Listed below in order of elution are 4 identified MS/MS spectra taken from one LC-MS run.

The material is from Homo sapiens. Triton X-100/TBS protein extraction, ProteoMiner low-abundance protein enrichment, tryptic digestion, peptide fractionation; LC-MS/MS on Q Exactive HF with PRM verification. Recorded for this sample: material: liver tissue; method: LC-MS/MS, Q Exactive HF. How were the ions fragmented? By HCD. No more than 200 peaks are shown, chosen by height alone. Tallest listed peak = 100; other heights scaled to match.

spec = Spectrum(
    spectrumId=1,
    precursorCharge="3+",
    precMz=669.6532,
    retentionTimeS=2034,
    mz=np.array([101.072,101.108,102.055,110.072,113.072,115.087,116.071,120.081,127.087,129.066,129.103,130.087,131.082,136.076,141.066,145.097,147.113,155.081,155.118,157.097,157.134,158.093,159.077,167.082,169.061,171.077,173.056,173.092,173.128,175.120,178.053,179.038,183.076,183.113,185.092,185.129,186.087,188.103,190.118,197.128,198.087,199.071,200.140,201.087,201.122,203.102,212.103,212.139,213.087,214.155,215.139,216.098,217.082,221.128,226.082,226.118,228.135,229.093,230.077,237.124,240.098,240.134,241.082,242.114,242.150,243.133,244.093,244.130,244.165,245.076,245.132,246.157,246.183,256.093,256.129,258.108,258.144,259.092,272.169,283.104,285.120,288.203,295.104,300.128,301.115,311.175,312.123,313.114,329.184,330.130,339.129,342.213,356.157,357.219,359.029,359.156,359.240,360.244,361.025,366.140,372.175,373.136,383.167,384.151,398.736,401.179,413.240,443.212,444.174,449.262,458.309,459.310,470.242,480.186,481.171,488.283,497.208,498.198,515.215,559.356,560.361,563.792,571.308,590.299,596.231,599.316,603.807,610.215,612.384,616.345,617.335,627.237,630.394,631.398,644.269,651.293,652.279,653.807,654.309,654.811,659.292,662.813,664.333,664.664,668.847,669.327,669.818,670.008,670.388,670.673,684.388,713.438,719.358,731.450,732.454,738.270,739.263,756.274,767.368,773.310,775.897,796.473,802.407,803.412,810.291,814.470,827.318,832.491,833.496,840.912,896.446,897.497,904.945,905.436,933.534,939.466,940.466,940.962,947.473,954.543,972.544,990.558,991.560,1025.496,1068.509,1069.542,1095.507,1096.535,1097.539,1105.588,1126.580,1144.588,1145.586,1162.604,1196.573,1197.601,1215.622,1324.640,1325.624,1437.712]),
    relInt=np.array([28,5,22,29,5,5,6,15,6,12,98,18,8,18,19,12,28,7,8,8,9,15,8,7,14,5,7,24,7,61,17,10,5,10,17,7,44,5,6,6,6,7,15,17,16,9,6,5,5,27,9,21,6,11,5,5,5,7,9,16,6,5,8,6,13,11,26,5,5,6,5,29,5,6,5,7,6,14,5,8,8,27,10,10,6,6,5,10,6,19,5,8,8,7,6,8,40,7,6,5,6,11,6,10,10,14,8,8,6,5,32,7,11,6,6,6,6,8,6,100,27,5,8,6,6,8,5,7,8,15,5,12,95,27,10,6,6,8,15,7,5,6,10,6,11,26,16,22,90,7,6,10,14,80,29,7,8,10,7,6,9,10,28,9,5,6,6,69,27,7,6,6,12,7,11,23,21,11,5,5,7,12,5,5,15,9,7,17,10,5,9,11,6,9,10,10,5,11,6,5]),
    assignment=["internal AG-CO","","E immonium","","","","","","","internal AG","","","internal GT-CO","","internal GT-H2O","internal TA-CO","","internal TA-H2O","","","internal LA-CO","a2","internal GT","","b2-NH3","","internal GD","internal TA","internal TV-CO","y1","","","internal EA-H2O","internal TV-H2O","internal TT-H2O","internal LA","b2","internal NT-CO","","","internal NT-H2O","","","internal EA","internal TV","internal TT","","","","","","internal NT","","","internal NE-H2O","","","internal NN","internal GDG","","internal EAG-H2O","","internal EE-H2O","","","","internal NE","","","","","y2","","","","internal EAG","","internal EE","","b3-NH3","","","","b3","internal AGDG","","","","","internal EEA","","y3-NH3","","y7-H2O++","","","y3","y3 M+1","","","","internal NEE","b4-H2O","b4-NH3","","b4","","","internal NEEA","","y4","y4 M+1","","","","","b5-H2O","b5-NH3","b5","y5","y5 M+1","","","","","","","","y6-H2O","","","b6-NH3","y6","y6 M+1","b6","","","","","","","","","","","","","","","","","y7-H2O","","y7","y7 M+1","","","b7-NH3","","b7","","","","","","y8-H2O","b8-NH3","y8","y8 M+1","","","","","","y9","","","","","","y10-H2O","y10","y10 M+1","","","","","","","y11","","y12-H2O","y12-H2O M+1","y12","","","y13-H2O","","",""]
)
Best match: ANNTNEEAGDGTTTATVLAR as its M+1 isotope
Conf.: probable, 90%
Apparently also in the isolation window: KAEELIQQEHADQAEIR (3+, m/z 670.01): b2 200.140, y2 288.203, b3 329.184, y4 488.283, b5 571.308, y5 616.345, y7 802.407, y8 939.466, y9 1068.509, y10 1196.573, y12 1437.712

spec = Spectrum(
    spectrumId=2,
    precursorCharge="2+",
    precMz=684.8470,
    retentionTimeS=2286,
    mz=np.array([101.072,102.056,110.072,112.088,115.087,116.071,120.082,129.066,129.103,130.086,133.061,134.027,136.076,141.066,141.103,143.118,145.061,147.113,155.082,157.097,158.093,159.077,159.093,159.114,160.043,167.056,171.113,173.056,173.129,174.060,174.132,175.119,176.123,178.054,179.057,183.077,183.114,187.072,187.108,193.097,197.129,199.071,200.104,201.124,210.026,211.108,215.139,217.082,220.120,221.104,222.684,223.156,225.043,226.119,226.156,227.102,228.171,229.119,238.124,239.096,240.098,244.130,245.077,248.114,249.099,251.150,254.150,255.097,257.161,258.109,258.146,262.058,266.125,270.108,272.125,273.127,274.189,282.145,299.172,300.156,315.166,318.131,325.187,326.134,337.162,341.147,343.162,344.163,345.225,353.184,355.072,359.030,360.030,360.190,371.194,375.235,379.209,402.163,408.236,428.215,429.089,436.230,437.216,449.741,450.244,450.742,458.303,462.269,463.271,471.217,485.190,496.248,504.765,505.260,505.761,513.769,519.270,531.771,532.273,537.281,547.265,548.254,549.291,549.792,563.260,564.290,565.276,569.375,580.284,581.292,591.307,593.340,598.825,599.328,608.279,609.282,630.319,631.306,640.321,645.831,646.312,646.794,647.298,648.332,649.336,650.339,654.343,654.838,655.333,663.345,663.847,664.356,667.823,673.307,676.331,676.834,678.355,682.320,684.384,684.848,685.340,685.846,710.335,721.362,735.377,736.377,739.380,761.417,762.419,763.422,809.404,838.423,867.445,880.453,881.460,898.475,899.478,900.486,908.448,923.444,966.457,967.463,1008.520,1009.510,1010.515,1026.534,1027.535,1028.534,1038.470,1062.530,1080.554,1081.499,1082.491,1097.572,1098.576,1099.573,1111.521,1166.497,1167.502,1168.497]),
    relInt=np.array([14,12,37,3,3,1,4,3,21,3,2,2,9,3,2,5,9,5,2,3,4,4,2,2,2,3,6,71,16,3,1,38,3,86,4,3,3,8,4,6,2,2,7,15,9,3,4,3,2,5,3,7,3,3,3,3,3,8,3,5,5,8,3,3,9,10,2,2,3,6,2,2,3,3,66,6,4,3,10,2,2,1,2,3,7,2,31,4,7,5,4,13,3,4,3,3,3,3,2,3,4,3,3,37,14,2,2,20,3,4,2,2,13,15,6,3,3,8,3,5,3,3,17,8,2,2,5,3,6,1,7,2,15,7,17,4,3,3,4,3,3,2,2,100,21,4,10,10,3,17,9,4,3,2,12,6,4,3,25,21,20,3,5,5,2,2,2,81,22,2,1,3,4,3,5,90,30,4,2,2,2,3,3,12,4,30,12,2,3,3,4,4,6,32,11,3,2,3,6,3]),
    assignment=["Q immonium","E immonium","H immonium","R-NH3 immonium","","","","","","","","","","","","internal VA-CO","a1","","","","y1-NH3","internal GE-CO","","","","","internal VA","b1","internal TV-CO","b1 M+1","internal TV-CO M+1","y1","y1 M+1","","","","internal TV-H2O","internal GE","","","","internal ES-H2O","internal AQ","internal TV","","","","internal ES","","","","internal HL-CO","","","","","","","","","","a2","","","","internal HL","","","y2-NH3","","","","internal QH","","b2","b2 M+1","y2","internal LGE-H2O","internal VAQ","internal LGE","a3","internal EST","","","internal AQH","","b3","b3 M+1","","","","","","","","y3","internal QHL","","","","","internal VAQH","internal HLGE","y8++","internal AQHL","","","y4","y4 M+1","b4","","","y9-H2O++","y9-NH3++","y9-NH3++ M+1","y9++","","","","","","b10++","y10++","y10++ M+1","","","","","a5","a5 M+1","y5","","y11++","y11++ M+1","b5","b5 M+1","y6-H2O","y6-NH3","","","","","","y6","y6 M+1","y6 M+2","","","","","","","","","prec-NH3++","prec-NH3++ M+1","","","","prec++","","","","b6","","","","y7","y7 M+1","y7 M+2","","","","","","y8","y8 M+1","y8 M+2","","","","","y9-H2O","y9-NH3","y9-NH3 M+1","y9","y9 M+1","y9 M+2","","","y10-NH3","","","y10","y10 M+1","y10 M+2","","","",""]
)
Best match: [Carbamyl]-EVAQHLGESTVR
Conf.: secure, 99%

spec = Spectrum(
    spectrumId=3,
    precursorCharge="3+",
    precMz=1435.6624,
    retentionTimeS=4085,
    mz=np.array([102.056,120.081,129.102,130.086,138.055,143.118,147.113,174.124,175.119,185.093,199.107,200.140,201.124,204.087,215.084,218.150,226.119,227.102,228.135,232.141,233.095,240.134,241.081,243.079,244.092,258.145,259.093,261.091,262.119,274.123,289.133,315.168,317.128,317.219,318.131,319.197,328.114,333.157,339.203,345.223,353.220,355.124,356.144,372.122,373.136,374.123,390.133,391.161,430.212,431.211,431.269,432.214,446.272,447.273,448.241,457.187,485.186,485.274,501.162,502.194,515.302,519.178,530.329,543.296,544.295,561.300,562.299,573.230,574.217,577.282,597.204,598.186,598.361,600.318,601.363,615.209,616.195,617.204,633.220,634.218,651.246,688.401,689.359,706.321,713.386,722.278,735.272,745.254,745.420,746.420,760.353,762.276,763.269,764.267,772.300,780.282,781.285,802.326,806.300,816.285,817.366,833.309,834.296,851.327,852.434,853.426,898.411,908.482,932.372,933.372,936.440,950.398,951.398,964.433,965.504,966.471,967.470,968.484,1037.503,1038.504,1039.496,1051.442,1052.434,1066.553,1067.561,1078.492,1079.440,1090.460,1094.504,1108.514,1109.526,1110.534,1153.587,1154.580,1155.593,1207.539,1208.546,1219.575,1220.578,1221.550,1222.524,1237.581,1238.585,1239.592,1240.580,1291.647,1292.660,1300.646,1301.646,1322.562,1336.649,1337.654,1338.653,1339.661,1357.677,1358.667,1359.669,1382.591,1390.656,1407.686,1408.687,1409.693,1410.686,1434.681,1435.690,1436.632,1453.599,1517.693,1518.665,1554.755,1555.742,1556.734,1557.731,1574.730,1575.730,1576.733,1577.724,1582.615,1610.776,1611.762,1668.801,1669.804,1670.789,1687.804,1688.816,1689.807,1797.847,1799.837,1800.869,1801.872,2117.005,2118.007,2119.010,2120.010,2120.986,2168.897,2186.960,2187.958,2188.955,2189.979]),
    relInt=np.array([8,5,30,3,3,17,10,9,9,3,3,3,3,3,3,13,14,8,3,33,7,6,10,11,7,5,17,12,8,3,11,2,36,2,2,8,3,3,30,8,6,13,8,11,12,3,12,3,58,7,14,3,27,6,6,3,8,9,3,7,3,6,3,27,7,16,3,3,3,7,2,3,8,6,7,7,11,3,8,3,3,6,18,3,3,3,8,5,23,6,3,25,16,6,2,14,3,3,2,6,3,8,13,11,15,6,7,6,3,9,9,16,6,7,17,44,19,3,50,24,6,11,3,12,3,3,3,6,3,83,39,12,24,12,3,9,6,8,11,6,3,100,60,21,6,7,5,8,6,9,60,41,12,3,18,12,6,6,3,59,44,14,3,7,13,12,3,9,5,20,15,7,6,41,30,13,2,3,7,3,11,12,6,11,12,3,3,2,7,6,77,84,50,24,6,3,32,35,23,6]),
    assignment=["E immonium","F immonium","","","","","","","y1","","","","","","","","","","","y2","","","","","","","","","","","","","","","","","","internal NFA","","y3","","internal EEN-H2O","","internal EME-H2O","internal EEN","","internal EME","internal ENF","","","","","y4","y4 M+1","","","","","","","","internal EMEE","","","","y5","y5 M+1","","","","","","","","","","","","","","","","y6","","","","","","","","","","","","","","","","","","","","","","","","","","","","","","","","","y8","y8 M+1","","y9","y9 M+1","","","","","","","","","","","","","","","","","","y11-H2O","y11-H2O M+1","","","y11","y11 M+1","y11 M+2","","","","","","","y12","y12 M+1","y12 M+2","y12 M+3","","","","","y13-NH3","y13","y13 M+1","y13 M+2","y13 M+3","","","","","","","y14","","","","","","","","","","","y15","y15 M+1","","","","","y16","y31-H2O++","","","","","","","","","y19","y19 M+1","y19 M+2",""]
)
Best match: C[Carbamidomethyl]EVDALKGTNESLERQMREMEENFAVEAANYQDTIGR as its M+1 isotope
Conf.: probable, 85%
Other contenders: another sequence or form, outside chance, 15%

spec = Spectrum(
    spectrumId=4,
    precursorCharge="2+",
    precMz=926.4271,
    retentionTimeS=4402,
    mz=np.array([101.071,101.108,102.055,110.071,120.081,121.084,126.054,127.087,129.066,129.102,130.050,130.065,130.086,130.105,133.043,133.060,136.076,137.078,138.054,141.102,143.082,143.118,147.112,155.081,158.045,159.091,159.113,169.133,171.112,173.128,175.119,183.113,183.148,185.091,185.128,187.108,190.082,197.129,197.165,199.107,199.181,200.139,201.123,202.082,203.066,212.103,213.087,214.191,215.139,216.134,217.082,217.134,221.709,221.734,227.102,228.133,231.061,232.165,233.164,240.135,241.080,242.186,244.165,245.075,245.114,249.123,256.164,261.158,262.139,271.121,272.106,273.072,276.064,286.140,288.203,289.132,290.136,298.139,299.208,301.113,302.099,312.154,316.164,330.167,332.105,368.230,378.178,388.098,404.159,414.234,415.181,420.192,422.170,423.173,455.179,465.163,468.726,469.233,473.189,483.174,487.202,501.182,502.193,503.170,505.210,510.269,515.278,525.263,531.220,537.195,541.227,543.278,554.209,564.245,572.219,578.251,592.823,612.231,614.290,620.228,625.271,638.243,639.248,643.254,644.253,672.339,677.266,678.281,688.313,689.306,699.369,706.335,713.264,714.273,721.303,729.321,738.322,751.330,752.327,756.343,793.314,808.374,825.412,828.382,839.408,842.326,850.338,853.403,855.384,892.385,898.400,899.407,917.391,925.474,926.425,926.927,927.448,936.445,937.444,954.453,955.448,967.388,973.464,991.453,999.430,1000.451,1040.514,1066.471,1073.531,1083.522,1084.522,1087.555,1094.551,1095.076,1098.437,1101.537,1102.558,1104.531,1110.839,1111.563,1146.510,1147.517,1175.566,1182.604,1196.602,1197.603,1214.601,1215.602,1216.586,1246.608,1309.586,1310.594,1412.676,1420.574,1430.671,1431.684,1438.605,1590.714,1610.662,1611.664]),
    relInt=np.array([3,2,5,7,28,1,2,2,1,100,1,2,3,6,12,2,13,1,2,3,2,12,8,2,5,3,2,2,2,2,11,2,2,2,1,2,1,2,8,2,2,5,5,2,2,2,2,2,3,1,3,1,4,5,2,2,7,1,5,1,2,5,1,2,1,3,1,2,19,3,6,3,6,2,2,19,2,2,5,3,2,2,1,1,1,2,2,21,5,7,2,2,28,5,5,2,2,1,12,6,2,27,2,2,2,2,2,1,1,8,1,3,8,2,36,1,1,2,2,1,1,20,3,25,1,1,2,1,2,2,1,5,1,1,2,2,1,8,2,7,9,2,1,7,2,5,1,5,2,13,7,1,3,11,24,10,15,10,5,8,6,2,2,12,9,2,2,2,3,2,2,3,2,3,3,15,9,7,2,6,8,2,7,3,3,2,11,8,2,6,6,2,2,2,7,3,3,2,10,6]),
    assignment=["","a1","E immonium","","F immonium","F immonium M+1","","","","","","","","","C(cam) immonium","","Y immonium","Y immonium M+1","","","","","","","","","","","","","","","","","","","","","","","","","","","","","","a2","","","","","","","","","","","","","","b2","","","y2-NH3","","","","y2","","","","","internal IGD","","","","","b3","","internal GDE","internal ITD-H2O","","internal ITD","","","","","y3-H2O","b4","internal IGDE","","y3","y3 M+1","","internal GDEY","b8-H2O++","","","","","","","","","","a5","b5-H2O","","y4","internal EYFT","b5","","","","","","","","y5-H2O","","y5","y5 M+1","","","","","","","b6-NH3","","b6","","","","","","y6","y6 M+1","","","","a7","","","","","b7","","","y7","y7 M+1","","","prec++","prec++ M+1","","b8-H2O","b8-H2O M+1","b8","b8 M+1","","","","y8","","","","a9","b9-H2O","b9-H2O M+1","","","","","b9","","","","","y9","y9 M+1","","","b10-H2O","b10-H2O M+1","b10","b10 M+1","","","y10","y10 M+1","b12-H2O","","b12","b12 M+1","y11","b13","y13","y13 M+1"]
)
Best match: KIGDEYFTFITDC[Carbamidomethyl]KD
Conf.: secure, 99%